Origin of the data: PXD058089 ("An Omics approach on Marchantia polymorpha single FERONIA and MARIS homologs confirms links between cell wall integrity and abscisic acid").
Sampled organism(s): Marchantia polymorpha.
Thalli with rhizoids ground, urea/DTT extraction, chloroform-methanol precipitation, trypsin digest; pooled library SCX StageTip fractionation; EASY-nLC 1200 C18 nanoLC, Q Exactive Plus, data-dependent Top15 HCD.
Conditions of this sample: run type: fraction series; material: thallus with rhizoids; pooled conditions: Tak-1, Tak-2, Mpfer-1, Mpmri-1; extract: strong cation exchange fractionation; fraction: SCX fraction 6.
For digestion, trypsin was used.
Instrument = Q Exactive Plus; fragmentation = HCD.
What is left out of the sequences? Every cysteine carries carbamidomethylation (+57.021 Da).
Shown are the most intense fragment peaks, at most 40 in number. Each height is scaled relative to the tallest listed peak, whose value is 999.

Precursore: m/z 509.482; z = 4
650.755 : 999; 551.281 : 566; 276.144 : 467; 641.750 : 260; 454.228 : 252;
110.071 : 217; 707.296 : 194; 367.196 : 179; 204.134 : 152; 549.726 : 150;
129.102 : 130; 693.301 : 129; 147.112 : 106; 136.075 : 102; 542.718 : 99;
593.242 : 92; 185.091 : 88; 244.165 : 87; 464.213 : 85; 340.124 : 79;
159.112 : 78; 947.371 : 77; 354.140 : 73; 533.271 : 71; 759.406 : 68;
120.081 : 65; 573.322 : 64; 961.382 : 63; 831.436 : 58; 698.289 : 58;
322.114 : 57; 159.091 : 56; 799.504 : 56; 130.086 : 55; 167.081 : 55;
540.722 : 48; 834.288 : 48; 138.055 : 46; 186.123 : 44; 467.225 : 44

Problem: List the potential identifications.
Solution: DSHSDEYLHTDLAPSYGK
Confidence: near certain

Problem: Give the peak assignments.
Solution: 650.755 (b11++), 551.281 (y5+), 276.144 (y5++), 641.750 (b11-H2O++), 454.228 (y4+), 110.071 (imm(H)), 707.296 (b12++), 367.196 (y3+), 204.134 (y2+), 129.102 (y1-H2O+), 147.112 (y1+), 136.075 (imm(Y)), 542.718 (b9++), 593.242 (b10++), 185.091 (int(PS)), 340.124 (b3+), 947.371 (b8+), 354.140 (int(HTD)), 533.271 (y5-H2O+), 698.289 (b12-H2O++), 322.114 (b3-H2O+), 130.086 (y1-NH3+), 167.081 (int(PS-H2O)), 834.288 (b7+), 186.123 (y2-H2O+), 467.225 (int(LHTD))

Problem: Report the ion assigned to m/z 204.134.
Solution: The signal at m/z 204.134 is annotated y2+: the last 2 residues (GK), charge 1+.

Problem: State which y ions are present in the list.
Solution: y1, y2, y3, y4 and y5.

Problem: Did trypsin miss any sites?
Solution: No site was missed.

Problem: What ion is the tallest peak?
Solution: The signal at m/z 650.755 corresponds to b11++, namely the first 11 residues (DSHSDEYLHTD), charge 2+.